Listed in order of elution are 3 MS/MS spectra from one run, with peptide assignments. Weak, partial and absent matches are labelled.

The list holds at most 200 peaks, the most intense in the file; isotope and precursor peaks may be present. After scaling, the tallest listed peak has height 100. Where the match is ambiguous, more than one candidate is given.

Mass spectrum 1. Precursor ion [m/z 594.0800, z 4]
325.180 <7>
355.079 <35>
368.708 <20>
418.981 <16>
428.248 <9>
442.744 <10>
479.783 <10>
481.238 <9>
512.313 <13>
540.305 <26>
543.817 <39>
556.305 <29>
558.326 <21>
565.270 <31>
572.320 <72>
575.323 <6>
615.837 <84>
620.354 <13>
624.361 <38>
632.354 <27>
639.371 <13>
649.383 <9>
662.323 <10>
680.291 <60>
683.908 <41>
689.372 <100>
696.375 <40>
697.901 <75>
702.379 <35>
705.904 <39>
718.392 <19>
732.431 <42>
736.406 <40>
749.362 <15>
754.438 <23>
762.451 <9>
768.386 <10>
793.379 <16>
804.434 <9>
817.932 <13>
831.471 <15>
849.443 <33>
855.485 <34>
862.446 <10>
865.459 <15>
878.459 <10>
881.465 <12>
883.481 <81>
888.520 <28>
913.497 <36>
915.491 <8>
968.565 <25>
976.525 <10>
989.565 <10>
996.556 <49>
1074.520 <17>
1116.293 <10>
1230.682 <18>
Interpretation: PNRPIASFIFSGPTGVGKSELAK (prob. 90%)
Precursor mass error: +2.4 ppm
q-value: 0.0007
Peak identities:
368.708 → b7++
543.817 → y11++
572.320 → b10++
615.837 → b11++
632.354 → b6-NH3
649.383 → b6
689.372 → y14++
718.392 → b7-H2O
732.431 → y7
736.406 → b7
855.485 → a8
865.459 → b8-H2O
883.481 → b8
888.520 → y9
968.565 → a9
989.565 → y10
996.556 → b9
1230.682 → b11

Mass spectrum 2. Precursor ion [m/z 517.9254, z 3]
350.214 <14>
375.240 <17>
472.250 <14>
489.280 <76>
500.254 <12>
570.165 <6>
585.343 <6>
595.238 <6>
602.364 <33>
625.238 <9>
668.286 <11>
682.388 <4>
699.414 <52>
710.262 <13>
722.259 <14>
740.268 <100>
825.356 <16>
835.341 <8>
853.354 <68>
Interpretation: GIVDSEDLPLNISR plus an aluminium ion in place of three protons (+23.958 Da), site not determined (prob. 40%)
Peak identities:
350.214 → y6++
375.240 → y3
472.250 → y4-NH3
489.280 → y4
585.343 → y5-NH3
602.364 → y5
625.238 → b6
682.388 → y6-NH3
699.414 → y6
722.259 → b7-H2O
740.268 → b7
825.356 → a8
835.341 → b8-H2O
853.354 → b8

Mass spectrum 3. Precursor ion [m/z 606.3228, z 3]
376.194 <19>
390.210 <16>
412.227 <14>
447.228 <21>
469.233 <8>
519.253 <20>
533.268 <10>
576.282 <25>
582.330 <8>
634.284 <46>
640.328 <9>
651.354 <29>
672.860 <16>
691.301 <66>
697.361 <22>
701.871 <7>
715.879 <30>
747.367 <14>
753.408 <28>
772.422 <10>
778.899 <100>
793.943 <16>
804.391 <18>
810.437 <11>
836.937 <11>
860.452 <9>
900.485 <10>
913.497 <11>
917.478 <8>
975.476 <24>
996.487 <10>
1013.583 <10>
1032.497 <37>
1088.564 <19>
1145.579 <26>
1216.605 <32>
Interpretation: FLPDKAIDLID[+57.0215]EAGSR (prob. 45%); FLPDKAIDLIDE[+57.0215]AGSR (prob. 15%)
The site of the modification is ambiguous.
Peak identities under the best match:
390.210 → y4
519.253 → y5
640.328 → internal PDKAID
672.860 → y12++
691.301 → y6
778.899 → y14++
804.391 → y7
900.485 → b8
917.478 → y8
1032.497 → y9
1145.579 → y10
1216.605 → y11

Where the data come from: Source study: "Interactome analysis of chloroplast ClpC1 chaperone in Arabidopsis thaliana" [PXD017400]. Source organism: Arabidopsis thaliana. Experimental condition: material: rosette leaf, StrepTactin affinity eluate. The proteins were cleaved with trypsin. MS instrument: Q Exactive.